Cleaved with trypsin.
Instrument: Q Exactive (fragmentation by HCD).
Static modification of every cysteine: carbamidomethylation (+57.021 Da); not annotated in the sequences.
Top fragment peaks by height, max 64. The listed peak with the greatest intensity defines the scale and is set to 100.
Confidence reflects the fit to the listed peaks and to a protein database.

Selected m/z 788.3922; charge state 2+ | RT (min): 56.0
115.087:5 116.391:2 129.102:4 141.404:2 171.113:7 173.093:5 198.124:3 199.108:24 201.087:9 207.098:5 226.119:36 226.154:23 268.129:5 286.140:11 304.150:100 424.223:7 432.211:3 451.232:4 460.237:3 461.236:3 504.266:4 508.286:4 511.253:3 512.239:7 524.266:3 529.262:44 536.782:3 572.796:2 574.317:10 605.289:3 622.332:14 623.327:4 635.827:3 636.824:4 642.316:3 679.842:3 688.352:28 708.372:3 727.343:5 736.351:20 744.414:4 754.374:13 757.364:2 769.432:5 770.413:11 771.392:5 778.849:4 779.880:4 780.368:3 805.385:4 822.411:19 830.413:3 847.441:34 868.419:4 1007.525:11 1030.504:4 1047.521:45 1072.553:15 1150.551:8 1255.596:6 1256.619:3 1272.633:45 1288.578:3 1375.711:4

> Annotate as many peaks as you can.
207.10 y2 +TS; 304.15 y3 +P; 432.21 y4 +Q; 529.26 y5 +P; 754.37 y7 +PQ; 868.42 y8 +N; 1150.55 y11 +PNA; 1375.71 y13 +PK; 688.35 y13 2+; 201.09 b2 +AE; 708.37 b7; 822.41 b8 +N; 460.24 b9 2+ +P; 1047.52 b10 +Q; 524.27 b10 2+; 572.80 b11 2+ +P; 1272.63 b12 +Q; 636.82 b12 2+; 286.14 y3-H2O; 511.25 y5-H2O; 512.24 y5-NH3; 679.84 y13-NH3 2+; 805.39 b8-NH3; 451.23 b9-H2O 2+; 1030.50 b10-NH3; 1255.60 b12-NH3; 173.09 a2; 779.88 p-NH3 2+; 171.11 int. PT-CO; 198.12 int. PQ-CO; 199.11 int. PT; 226.12 int. PQ; 226.15 int. PK; 424.22 int. PQPT; 508.29 int. PKPNA; 622.33 int. PKPNAN

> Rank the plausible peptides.
AEPKPNANPQPQPTS, 99%

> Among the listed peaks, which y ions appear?
y2, y3, y4, y5, y7, y8, y11 and y13.

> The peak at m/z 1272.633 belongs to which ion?
m/z 1272.633 is b12: the first 12 residues (AEPKPNANPQPQ), charge 1+.

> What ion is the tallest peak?
The ion at m/z 304.150 is y3, corresponding to the last 3 residues (PTS), charge 1+.

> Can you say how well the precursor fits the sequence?
The calculated m/z comes out at 788.3917, for an error of +0.6 ppm.